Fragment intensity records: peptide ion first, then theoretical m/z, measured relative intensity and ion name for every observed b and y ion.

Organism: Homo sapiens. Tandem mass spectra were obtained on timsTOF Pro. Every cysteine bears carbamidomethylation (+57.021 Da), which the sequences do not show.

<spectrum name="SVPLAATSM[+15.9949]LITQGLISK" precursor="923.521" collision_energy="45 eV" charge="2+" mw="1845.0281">
<m_z>347.229 468.282 517.334 645.393 746.441 859.525 972.609 987.518 1206.676 1307.724 1378.761 1612.898</m_z>
<abundance>91 71 69 60 100 85 32 62 60 40 37 33</abundance>
<annotation>"y3" "b5" "y5" "y6" "y7" "y8" "y9" "b10" "y11" "y12" "y13" "b16"</annotation>
</spectrum>

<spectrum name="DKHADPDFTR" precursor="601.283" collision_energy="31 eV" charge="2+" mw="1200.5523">
<m_z>381.188 423.235 452.225 567.252 635.315 750.342 779.332 821.379 926.400 958.438</m_z>
<abundance>57 83 58 58 92 96 100 90 90 68</abundance>
<annotation>"b3" "y3" "b4" "b5" "y5" "y6" "b7" "y7" "b8" "y8"</annotation>
</spectrum>

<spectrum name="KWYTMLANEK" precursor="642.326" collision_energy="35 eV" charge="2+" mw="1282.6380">
<m_z>276.155 315.182 390.198 461.235 478.245 574.320 579.293 705.360 710.333 806.408 823.417 894.454 969.471 1008.497 1155.550</m_z>
<abundance>73 100 78 28 63 56 70 65 65 43 37 36 69 40 37</abundance>
<annotation>"y2" "b2" "y3" "y4" "b3" "y5" "b4" "y6" "b5" "y7" "b6" "b7" "y8" "b8" "y9"</annotation>
</spectrum>

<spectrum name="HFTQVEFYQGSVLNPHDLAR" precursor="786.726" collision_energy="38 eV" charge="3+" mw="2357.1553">
<m_z>246.156 285.135 386.182 468.257 474.267 514.241 517.791 526.745 561.307 589.817 611.326 613.309 619.285 708.379 712.336 735.378 742.352 808.913 822.422 873.434 889.420 935.506 1000.469 1034.574 1052.484 1121.606 1178.628 1180.542 1324.596 1423.664</m_z>
<abundance>30 46 43 42 39 44 54 45 26 49 36 49 51 100 51 41 57 21 47 11 35 26 27 42 22 19 24 4 22 28</abundance>
<annotation>"y2" "b2" "b3" "y8++" "y4" "b4" "y9++" "b8++" "y10++" "y11++" "y5" "b5" "b10++" "y6" "b12++" "y13++" "b6" "y14++" "y7" "y15++" "b7" "y8" "b17++" "y9" "b8" "y10" "y11" "b9" "b11" "b12"</annotation>
</spectrum>

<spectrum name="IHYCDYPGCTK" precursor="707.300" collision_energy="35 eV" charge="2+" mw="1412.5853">
<m_z>465.213 562.265 574.244 689.271 725.329 852.334 1000.386 1006.409 1163.450</m_z>
<abundance>67 100 52 58 21 26 17 9 100</abundance>
<annotation>"y4" "y5" "b4" "b5" "y6" "b6" "y8" "b8" "y9"</annotation>
</spectrum>

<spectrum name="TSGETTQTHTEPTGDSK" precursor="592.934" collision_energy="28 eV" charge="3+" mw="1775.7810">
<m_z>476.199 486.225 536.749 587.255 604.294 651.302 701.826 733.336 766.347 794.858 834.384 838.374 971.443 1072.491</m_z>
<abundance>61 87 49 86 45 69 64 55 100 52 52 78 37 35</abundance>
<annotation>"b5" "y9++" "y10++" "b11++" "y6" "y12++" "y13++" "y7" "y14++" "y15++" "y8" "y16++" "y9" "y10"</annotation>
</spectrum>

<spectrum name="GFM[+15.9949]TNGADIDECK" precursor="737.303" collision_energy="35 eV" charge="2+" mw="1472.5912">
<m_z>436.186 453.180 551.213 664.297 779.324 810.309 850.361 907.383 923.393 1021.425 1122.473 1269.509</m_z>
<abundance>100 29 74 52 30 73 46 63 40 20 47 43</abundance>
<annotation>"y3" "b4" "y4" "y5" "y6" "b8" "y7" "y8" "b9" "y9" "y10" "y11"</annotation>
</spectrum>

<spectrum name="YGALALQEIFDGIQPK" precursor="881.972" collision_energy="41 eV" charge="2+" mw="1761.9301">
<m_z>292.129 405.213 476.250 542.330 589.334 657.357 717.393 804.425 846.436 917.509 1046.552 1174.610 1287.694 1358.731</m_z>
<abundance>66 100 99 79 57 34 36 37 42 56 84 30 48 29</abundance>
<annotation>"b3" "b4" "b5" "y5" "b6" "y6" "b7" "y7" "b8" "y8" "y9" "y10" "y11" "y12"</annotation>
</spectrum>

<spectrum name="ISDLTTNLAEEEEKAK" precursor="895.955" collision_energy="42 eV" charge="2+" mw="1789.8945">
<m_z>201.123 218.150 316.150 346.245 429.234 475.287 530.282 604.330 631.330 733.373 745.373 858.457 862.415 929.494 933.452 1046.536 1058.536 1160.579 1187.579 1261.627 1316.622 1362.675 1445.664 1573.759 1590.786 1677.818</m_z>
<abundance>31 31 100 53 37 98 50 30 27 39 54 28 58 37 99 75 20 50 7 48 23 31 17 21 25 18</abundance>
<annotation>"b2" "y2" "b3" "y3" "b4" "y4" "b5" "y5" "b6" "y6" "b7" "b8" "y7" "b9" "y8" "y9" "b10" "y10" "b11" "y11" "b12" "y12" "b13" "b14" "y14" "y15"</annotation>
</spectrum>

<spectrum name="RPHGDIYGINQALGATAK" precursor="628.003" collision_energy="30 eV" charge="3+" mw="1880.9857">
<m_z>319.198 338.680 420.212 437.243 447.256 448.722 493.785 560.340 562.286 563.268 626.315 631.377 676.353 759.436 839.416 868.447 873.479 896.437 986.563 1009.521 1043.584 1123.564 1251.623</m_z>
<abundance>31 39 48 38 24 28 42 36 26 51 45 34 100 24 17 32 34 36 29 22 42 12 8</abundance>
<annotation>"y3" "b6++" "b7++" "y9++" "y5" "b8++" "y10++" "y6" "b10++" "b5" "b11++" "y7" "b6" "y8" "b7" "b17++" "y9" "b8" "y10" "b9" "y11" "b10" "b11"</annotation>
</spectrum>